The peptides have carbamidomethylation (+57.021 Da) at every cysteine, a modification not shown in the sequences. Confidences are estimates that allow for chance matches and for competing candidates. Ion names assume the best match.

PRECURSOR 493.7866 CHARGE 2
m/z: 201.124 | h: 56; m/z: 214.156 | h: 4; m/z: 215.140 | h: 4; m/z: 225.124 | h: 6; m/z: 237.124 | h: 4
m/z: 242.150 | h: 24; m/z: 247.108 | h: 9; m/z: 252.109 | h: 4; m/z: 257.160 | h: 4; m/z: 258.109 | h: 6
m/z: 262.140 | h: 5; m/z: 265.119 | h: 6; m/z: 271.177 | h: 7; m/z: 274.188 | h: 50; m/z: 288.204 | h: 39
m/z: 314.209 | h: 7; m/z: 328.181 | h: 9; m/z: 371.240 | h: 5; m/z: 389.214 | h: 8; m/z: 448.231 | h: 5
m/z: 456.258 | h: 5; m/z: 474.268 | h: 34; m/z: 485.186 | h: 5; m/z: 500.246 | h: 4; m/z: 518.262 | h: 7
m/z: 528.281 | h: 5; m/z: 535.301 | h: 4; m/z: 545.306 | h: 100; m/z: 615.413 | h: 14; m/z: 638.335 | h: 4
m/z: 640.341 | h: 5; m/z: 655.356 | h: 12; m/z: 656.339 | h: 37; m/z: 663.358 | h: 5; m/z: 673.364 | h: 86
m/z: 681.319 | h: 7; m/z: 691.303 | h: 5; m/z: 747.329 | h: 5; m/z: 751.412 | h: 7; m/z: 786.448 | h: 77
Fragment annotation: 288.20: y2 +LR; 474.27: y4 +GE; 545.31: y5 +A; 673.36: y6 +Q; 786.45: y7 +L; 201.12: b2 +SL; 314.21: b3 +L; 271.18: y2-17; 456.26: y4-18; 528.28: y5-17; 655.36: y6-18; 656.34: y6-17; 328.18: y6-18^2; 214.16: internal-LQ-28; 242.15: internal-LQ; 258.11: internal-AGE
Possible sequences:
1. SLLQAGELR (very strong)
Elemental formula: C42H75N13O14
Calculated mass: 985.5556 Da
Mass error: +3.0 ppm
Backbone bonds with an ion: 5 of 8
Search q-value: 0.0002
Source protein: Annexin (LOC113517630, A0A6J1WS56)
Organism: Galleria mellonella
Precursor neutral mass: 985.559 Da
Order not fixed by the main ion series: S1-L2, G6-E7, L8-R9

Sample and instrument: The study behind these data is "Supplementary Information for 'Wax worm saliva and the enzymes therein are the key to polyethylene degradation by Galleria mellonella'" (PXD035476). The sample analysed here came from Galleria mellonella. The study asks whether wax worm (Galleria mellonella larva) saliva and its enzymes oxidize and depolymerize polyethylene. Saliva proteins were profiled by shotgun proteomics, and fractions from size exclusion and ion exchange chromatography were analysed to narrow down candidate oxidases. Sample details: material: saliva; time: larva; medium: beeswax. Proteins were cut into peptides with trypsin. Data were collected on Q Exactive HF.